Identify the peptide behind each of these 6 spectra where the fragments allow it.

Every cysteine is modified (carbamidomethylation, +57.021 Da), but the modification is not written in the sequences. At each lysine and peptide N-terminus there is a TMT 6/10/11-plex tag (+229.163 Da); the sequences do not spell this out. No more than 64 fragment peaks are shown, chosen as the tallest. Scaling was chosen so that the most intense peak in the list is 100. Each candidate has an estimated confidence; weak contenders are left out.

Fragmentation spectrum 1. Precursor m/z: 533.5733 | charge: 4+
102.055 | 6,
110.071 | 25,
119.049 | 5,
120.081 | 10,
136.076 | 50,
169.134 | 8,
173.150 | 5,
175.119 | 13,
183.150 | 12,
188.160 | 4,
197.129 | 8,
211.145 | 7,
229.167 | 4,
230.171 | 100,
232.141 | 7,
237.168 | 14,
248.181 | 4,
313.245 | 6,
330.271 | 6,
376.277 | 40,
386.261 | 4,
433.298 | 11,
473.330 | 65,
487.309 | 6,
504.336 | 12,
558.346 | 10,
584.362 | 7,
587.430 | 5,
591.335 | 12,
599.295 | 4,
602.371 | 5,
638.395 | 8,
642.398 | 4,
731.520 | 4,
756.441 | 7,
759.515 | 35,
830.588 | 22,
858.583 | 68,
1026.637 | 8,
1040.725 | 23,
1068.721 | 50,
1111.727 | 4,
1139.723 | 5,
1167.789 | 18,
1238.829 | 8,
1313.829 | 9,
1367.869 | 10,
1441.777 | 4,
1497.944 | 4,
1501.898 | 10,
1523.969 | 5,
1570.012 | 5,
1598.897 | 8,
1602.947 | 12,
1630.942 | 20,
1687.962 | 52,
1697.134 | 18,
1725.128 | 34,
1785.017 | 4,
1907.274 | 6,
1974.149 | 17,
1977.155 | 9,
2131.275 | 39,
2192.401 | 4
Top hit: QEALEAKLEEKR
ID confidence: 55%
Identified fragments:
102.055 | 6 imm E,
110.071 | 25 none,
119.049 | 5 none,
120.081 | 10 none,
136.076 | 50 none,
169.134 | 8 none,
173.150 | 5 none,
175.119 | 13 y1,
183.150 | 12 none,
188.160 | 4 none,
197.129 | 8 none,
211.145 | 7 none,
229.167 | 4 none,
230.171 | 100 tag ion,
232.141 | 7 none,
237.168 | 14 none,
248.181 | 4 none,
313.245 | 6 none,
330.271 | 6 none,
376.277 | 40 none,
386.261 | 4 none,
433.298 | 11 none,
473.330 | 65 none,
487.309 | 6 none,
504.336 | 12 none,
558.346 | 10 none,
584.362 | 7 none,
587.430 | 5 none,
591.335 | 12 none,
599.295 | 4 none,
602.371 | 5 none,
638.395 | 8 none,
642.398 | 4 none,
731.520 | 4 none,
756.441 | 7 none,
759.515 | 35 none,
830.588 | 22 none,
858.583 | 68 none,
1026.637 | 8 none,
1040.725 | 23 none,
1068.721 | 50 none,
1111.727 | 4 none,
1139.723 | 5 none,
1167.789 | 18 none,
1238.829 | 8 none,
1313.829 | 9 y7-H2O,
1367.869 | 10 none,
1441.777 | 4 none,
1497.944 | 4 none,
1501.898 | 10 none,
1523.969 | 5 none,
1570.012 | 5 none,
1598.897 | 8 none,
1602.947 | 12 none,
1630.942 | 20 none,
1687.962 | 52 none,
1697.134 | 18 none,
1725.128 | 34 none,
1785.017 | 4 none,
1907.274 | 6 none,
1974.149 | 17 none,
1977.155 | 9 none,
2131.275 | 39 parent,
2192.401 | 4 none

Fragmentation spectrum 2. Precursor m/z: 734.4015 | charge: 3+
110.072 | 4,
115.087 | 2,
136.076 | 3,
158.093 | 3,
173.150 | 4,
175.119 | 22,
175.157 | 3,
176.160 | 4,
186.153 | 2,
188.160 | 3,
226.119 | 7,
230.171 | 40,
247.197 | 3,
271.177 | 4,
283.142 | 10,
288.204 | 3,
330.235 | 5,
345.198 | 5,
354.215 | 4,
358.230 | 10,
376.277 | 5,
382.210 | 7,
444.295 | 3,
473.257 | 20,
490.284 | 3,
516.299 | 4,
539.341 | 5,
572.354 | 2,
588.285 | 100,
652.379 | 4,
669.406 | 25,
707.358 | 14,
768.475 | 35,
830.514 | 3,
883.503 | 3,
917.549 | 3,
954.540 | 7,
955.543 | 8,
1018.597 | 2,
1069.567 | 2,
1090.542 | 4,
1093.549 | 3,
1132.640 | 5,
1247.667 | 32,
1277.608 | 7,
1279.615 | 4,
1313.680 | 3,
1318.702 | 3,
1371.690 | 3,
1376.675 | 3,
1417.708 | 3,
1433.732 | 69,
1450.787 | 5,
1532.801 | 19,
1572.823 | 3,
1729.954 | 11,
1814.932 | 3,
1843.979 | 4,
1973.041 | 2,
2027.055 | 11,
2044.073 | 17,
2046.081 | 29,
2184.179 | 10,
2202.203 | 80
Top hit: QDKSTNDADVPQGVIR
ID confidence: 99%
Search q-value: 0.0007
Protein: Rho GTPase-activating protein 18 (ARHGAP18, Q8N392)
Location: 565-580
Identified fragments:
110.072 | 4 none,
115.087 | 2 none,
136.076 | 3 none,
158.093 | 3 y1-NH3,
173.150 | 4 none,
175.119 | 22 y1,
175.157 | 3 none,
176.160 | 4 none,
186.153 | 2 none,
188.160 | 3 none,
226.119 | 7 int PQ,
230.171 | 40 tag ion,
247.197 | 3 none,
271.177 | 4 y2-NH3,
283.142 | 10 int PQG,
288.204 | 3 y2,
330.235 | 5 a1,
345.198 | 5 none,
354.215 | 4 none,
358.230 | 10 b1,
376.277 | 5 none,
382.210 | 7 int VPQG,
444.295 | 3 y4,
473.257 | 20 b2,
490.284 | 3 none,
516.299 | 4 none,
539.341 | 5 none,
572.354 | 2 y5,
588.285 | 100 none,
652.379 | 4 y6-NH3,
669.406 | 25 y6,
707.358 | 14 none,
768.475 | 35 y7,
830.514 | 3 b3,
883.503 | 3 y8,
917.549 | 3 b4,
954.540 | 7 y9,
955.543 | 8 none,
1018.597 | 2 b5,
1069.567 | 2 y10,
1090.542 | 4 none,
1093.549 | 3 none,
1132.640 | 5 b6,
1247.667 | 32 b7,
1277.608 | 7 none,
1279.615 | 4 none,
1313.680 | 3 none,
1318.702 | 3 b8,
1371.690 | 3 y13,
1376.675 | 3 none,
1417.708 | 3 none,
1433.732 | 69 b9,
1450.787 | 5 none,
1532.801 | 19 b10,
1572.823 | 3 none,
1729.954 | 11 none,
1814.932 | 3 b13,
1843.979 | 4 y15,
1973.041 | 2 none,
2027.055 | 11 none,
2044.073 | 17 none,
2046.081 | 29 none,
2184.179 | 10 none,
2202.203 | 80 none

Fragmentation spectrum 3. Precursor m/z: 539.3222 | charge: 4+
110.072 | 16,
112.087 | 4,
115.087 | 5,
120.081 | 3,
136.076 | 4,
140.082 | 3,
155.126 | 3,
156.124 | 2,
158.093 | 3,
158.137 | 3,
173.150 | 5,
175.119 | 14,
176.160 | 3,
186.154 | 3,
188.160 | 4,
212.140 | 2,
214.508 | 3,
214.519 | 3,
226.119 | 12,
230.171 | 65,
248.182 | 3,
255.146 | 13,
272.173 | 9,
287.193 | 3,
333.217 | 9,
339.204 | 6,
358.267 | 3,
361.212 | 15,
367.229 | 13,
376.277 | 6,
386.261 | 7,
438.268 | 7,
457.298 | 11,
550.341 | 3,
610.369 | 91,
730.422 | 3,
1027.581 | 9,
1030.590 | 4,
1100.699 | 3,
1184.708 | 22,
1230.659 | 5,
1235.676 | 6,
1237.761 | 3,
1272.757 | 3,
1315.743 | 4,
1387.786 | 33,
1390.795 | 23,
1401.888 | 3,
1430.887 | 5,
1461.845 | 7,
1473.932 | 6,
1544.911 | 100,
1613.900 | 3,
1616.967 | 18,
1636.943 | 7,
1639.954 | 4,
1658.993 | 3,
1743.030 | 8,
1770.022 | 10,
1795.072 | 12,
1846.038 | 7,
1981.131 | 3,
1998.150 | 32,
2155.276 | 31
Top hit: MPQKKEDPQLPR
ID confidence: 90%
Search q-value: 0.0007
Protein: Stromal membrane-associated protein 2 (SMAP2, Q8WU79)
Location: 163-174
Identified fragments:
110.072 | 16 none,
112.087 | 4 imm R-NH3,
115.087 | 5 none,
120.081 | 3 none,
136.076 | 4 none,
140.082 | 3 none,
155.126 | 3 none,
156.124 | 2 none,
158.093 | 3 y1-NH3,
158.137 | 3 none,
173.150 | 5 none,
175.119 | 14 y1,
176.160 | 3 none,
186.154 | 3 none,
188.160 | 4 none,
212.140 | 2 none,
214.508 | 3 none,
214.519 | 3 none,
226.119 | 12 none,
230.171 | 65 tag ion,
248.182 | 3 none,
255.146 | 13 y2-NH3,
272.173 | 9 y2,
287.193 | 3 none,
333.217 | 9 a1,
339.204 | 6 int PQL,
358.267 | 3 none,
361.212 | 15 b1,
367.229 | 13 none,
376.277 | 6 none,
386.261 | 7 none,
438.268 | 7 none,
457.298 | 11 none,
550.341 | 3 none,
610.369 | 91 y5,
730.422 | 3 none,
1027.581 | 9 none,
1030.590 | 4 none,
1100.699 | 3 none,
1184.708 | 22 int PQKKED,
1230.659 | 5 none,
1235.676 | 6 none,
1237.761 | 3 none,
1272.757 | 3 none,
1315.743 | 4 none,
1387.786 | 33 none,
1390.795 | 23 none,
1401.888 | 3 none,
1430.887 | 5 none,
1461.845 | 7 none,
1473.932 | 6 none,
1544.911 | 100 b7,
1613.900 | 3 none,
1616.967 | 18 none,
1636.943 | 7 none,
1639.954 | 4 none,
1658.993 | 3 none,
1743.030 | 8 none,
1770.022 | 10 b9,
1795.072 | 12 none,
1846.038 | 7 none,
1981.131 | 3 none,
1998.150 | 32 none,
2155.276 | 31 none

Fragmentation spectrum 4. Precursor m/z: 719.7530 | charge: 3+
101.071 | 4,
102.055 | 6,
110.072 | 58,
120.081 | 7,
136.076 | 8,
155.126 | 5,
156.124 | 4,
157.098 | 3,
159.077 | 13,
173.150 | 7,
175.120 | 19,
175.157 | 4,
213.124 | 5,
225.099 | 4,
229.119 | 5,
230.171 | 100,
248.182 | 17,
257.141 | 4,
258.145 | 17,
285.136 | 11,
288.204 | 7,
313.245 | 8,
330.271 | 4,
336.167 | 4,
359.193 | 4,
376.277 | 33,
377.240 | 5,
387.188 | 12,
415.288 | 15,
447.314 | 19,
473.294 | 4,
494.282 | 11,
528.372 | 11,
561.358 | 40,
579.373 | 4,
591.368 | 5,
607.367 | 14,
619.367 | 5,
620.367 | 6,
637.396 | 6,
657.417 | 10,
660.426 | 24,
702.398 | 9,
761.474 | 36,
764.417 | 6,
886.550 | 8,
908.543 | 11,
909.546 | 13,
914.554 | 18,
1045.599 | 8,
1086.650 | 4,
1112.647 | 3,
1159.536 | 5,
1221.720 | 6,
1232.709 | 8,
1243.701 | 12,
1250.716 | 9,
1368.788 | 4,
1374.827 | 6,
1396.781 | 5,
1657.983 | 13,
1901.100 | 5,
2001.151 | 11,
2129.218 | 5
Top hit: FLTGLEPDAINVLIGSIR
ID confidence: 90%
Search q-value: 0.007
Protein: Histone-lysine N-methyltransferase 2B (KMT2B, Q9UMN6)
Location: 1719-1736
Identified fragments:
101.071 | 4 none,
102.055 | 6 imm E,
110.072 | 58 none,
120.081 | 7 imm F,
136.076 | 8 none,
155.126 | 5 none,
156.124 | 4 none,
157.098 | 3 none,
159.077 | 13 none,
173.150 | 7 none,
175.120 | 19 y1,
175.157 | 4 none,
213.124 | 5 none,
225.099 | 4 none,
229.119 | 5 none,
230.171 | 100 tag ion,
248.182 | 17 none,
257.141 | 4 none,
258.145 | 17 none,
285.136 | 11 none,
288.204 | 7 y2,
313.245 | 8 none,
330.271 | 4 none,
336.167 | 4 none,
359.193 | 4 none,
376.277 | 33 none,
377.240 | 5 b1,
387.188 | 12 none,
415.288 | 15 none,
447.314 | 19 none,
473.294 | 4 none,
494.282 | 11 none,
528.372 | 11 none,
561.358 | 40 none,
579.373 | 4 none,
591.368 | 5 b3,
607.367 | 14 none,
619.367 | 5 none,
620.367 | 6 none,
637.396 | 6 none,
657.417 | 10 none,
660.426 | 24 none,
702.398 | 9 none,
761.474 | 36 b5,
764.417 | 6 none,
886.550 | 8 none,
908.543 | 11 none,
909.546 | 13 none,
914.554 | 18 none,
1045.599 | 8 none,
1086.650 | 4 none,
1112.647 | 3 none,
1159.536 | 5 none,
1221.720 | 6 none,
1232.709 | 8 none,
1243.701 | 12 none,
1250.716 | 9 y12-NH3,
1368.788 | 4 none,
1374.827 | 6 none,
1396.781 | 5 y13,
1657.983 | 13 none,
1901.100 | 5 none,
2001.151 | 11 none,
2129.218 | 5 none

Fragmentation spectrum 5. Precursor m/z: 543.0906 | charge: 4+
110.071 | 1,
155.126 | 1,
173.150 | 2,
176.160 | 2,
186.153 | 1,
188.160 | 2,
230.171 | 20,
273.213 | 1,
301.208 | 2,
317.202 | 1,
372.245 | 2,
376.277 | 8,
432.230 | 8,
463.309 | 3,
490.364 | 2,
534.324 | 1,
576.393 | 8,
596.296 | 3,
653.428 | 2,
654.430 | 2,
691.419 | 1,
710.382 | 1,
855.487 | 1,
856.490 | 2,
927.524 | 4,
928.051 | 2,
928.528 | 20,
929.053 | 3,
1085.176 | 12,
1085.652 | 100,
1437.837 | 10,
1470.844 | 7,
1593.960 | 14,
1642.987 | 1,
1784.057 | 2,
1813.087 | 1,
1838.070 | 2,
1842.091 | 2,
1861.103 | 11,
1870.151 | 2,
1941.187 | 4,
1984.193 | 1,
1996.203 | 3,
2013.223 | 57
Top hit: AAAGTKKYDLSK
ID confidence: 90%
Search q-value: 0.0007
Protein: Unconventional myosin-VI (MYO6, Q9UM54)
Location: 1077-1088
Identified fragments:
110.071 | 1 none,
155.126 | 1 none,
173.150 | 2 none,
176.160 | 2 none,
186.153 | 1 none,
188.160 | 2 none,
230.171 | 20 tag ion,
273.213 | 1 a1,
301.208 | 2 b1,
317.202 | 1 none,
372.245 | 2 b2,
376.277 | 8 y1,
432.230 | 8 none,
463.309 | 3 y2,
490.364 | 2 none,
534.324 | 1 none,
576.393 | 8 y3,
596.296 | 3 none,
653.428 | 2 none,
654.430 | 2 none,
691.419 | 1 y4,
710.382 | 1 none,
855.487 | 1 none,
856.490 | 2 none,
927.524 | 4 none,
928.051 | 2 none,
928.528 | 20 none,
929.053 | 3 none,
1085.176 | 12 parent^2,
1085.652 | 100 none,
1437.837 | 10 none,
1470.844 | 7 none,
1593.960 | 14 b9,
1642.987 | 1 none,
1784.057 | 2 none,
1813.087 | 1 none,
1838.070 | 2 none,
1842.091 | 2 none,
1861.103 | 11 none,
1870.151 | 2 none,
1941.187 | 4 none,
1984.193 | 1 none,
1996.203 | 3 none,
2013.223 | 57 none

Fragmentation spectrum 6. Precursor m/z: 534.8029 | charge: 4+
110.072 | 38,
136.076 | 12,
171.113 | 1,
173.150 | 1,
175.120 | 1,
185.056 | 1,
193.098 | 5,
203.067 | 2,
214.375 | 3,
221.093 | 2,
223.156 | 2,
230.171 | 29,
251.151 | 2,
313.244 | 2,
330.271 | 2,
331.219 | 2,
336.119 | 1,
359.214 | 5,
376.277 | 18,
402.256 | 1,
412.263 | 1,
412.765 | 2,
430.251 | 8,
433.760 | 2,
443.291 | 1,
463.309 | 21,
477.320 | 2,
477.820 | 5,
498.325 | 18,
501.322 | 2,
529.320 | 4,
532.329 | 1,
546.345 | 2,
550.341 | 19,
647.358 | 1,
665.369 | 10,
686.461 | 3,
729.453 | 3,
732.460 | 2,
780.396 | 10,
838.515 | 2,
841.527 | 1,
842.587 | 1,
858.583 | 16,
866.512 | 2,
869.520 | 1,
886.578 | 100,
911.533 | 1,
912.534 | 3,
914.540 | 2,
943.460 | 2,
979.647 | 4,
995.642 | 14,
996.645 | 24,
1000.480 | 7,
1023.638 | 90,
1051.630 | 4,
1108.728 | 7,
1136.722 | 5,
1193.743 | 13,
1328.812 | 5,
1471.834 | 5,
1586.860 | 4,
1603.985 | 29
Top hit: EAVKHIGYDDSSK
ID confidence: 99%
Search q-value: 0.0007
Protein: S-adenosylmethionine synthase isoform type-2 (MAT2A, P31153)
Location: 85-97
Identified fragments:
110.072 | 38 imm H,
136.076 | 12 imm Y,
171.113 | 1 int AV,
173.150 | 1 none,
175.120 | 1 none,
185.056 | 1 int DS-H2O,
193.098 | 5 int GY-CO,
203.067 | 2 int DS,
214.375 | 3 none,
221.093 | 2 int GY,
223.156 | 2 y2-H2O^2,
230.171 | 29 tag ion,
251.151 | 2 int HI,
313.244 | 2 none,
330.271 | 2 none,
331.219 | 2 a1,
336.119 | 1 int GYD,
359.214 | 5 b1,
376.277 | 18 y1,
402.256 | 1 a2,
412.263 | 1 none,
412.765 | 2 none,
430.251 | 8 b2,
433.760 | 2 none,
443.291 | 1 none,
463.309 | 21 y2,
477.320 | 2 none,
477.820 | 5 none,
498.325 | 18 none,
501.322 | 2 a3,
529.320 | 4 b3,
532.329 | 1 y3-H2O,
546.345 | 2 none,
550.341 | 19 y3,
647.358 | 1 y4-H2O,
665.369 | 10 y4,
686.461 | 3 none,
729.453 | 3 none,
732.460 | 2 none,
780.396 | 10 y5,
838.515 | 2 none,
841.527 | 1 none,
842.587 | 1 none,
858.583 | 16 a4,
866.512 | 2 none,
869.520 | 1 none,
886.578 | 100 b4,
911.533 | 1 none,
912.534 | 3 none,
914.540 | 2 none,
943.460 | 2 y6,
979.647 | 4 none,
995.642 | 14 a5,
996.645 | 24 none,
1000.480 | 7 y7,
1023.638 | 90 b5,
1051.630 | 4 none,
1108.728 | 7 a6,
1136.722 | 5 b6,
1193.743 | 13 b7,
1328.812 | 5 none,
1471.834 | 5 b9,
1586.860 | 4 b10,
1603.985 | 29 none

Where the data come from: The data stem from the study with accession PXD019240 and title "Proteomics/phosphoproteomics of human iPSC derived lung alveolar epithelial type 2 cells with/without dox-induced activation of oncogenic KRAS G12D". Origin (species): Homo sapiens. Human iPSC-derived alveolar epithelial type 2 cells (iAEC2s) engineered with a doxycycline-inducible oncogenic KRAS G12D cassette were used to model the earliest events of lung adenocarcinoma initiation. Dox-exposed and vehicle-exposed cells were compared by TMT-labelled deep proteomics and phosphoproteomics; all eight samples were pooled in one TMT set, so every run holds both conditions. Cleaved with trypsin. Source instrument: Q Exactive HF-X. The software merged each recognised isotope cluster into one peak at charge 1.